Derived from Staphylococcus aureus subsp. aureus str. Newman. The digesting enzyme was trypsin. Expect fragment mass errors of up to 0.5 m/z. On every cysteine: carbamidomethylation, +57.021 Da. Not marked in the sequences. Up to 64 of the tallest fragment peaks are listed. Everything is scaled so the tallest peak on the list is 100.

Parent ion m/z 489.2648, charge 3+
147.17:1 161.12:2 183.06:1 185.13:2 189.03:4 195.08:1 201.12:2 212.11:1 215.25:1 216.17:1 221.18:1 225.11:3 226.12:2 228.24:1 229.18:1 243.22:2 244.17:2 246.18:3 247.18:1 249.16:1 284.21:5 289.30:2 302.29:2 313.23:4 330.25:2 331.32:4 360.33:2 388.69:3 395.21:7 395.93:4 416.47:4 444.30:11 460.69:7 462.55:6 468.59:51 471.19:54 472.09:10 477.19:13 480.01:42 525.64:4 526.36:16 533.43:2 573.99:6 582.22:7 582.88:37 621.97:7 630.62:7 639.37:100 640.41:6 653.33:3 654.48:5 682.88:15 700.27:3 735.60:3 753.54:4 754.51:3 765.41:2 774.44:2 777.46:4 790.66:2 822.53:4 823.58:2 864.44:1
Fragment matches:
| m/z | ion |
|---|---|
| 639.37 | y10 2+ |
| 582.88 | y9 2+ |
| 526.36 | y8 2+ |
| 682.88 | y11 2+ |
| 460.69 | y7 2+ |
| 284.21 | b3-H2O |
| 189.03 | b2 |
| 161.12 | a2 |
| 302.29 | b3 |
Best match: TSLLMYNHTNK[Label:13C(6)15N(2)]K[Label:13C(6)15N(2)]
Reliability: confident, 99%
Modifications: a heavy SILAC label on K11 and a heavy SILAC label on K12
Formula: C51[13C]12H104N14[15N]4O19S
Share of listed intensity explained: 37%
Bonds covered: 5 of 11
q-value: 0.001
Species: Staphylococcus aureus